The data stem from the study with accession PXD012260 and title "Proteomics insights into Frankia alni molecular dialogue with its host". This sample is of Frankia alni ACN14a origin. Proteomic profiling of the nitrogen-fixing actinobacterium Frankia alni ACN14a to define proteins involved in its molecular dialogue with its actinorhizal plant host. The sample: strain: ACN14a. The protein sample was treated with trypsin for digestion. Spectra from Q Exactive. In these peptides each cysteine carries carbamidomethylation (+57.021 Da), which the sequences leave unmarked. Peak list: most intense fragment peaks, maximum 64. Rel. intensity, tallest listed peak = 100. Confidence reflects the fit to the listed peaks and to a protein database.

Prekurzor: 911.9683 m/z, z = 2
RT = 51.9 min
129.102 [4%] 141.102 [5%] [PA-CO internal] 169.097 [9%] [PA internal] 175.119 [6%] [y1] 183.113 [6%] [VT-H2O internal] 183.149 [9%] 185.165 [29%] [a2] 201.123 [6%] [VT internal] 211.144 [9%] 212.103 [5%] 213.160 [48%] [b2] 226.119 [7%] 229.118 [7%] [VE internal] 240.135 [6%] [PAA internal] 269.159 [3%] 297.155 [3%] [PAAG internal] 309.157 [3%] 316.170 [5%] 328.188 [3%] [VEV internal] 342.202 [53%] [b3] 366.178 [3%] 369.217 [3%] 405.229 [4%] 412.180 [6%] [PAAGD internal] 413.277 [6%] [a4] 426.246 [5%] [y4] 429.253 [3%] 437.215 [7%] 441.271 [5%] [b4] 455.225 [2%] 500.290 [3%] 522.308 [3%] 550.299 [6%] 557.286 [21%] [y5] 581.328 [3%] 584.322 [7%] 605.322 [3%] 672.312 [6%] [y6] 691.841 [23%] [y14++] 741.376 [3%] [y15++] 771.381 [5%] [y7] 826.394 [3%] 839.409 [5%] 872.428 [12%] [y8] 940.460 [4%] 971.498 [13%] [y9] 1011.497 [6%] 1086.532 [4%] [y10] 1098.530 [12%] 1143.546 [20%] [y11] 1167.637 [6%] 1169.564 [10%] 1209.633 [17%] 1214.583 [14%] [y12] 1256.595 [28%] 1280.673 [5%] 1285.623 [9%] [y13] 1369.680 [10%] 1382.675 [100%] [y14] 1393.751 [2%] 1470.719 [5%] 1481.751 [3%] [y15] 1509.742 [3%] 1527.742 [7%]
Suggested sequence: LVEVPAAGDVTVDMGPPR, 99%
Modifications: none; Formula: C79H131N21O26S; Monoisotopic mass: 1821.9295 Da; Precursor mass error: -4.1 ppm; Bonds covered: 14 of 17; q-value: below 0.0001; Source protein: Diaminopimelate epimerase (dapF, Q0RDX7); Residues the ladder does not order: L1-V2, G15-P17
Another precursor seems to contribute: MLAILAPGQGAQTPGQLR, charge 2, m/z 911.50; its peaks: b3 316.17, b4 429.25, y12 1209.63, y13 1280.67, y14 1393.75